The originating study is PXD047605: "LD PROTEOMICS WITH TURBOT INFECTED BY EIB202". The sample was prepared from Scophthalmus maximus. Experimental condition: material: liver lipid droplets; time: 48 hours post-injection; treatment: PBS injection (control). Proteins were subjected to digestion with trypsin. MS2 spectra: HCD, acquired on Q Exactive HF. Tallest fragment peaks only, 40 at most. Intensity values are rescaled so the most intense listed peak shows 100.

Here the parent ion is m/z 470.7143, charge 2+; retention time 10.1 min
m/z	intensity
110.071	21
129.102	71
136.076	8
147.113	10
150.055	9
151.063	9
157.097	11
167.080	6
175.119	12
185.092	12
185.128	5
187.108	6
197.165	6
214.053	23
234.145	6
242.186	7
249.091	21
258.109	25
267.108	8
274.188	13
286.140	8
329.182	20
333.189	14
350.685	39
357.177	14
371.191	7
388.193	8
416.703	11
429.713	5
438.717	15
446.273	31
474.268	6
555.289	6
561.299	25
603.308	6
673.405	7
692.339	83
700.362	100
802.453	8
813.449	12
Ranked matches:
#1 TM(ox)MDIGTR 99%
PTMs: oxidation on M2
Formula: C36H65N11O14S2
Monoisotopic mass: 939.4154 Da
Error: -1.4 ppm
Intensity explained: 31%
Bonds covered: 5 of 7
Precursor neutral mass: 939.414 Da
Peaks accounted for: 692.339 = y6 | 446.273 = y4 | 561.299 = y5 | 249.091 = b2 | 438.717 = p-CH4SO 2+ | 333.189 = y3 | 185.092 = b2-CH4SO | 175.119 = y1 | 286.140 = int(DIG)
Further peaks fit a co-eluting peptide: KLPEELGR, 2+, precursor 471.27. Ions: 242.186 = b2 | 474.268 = y4 | 603.308 = y5 | 700.362 = y6 | 813.449 = y7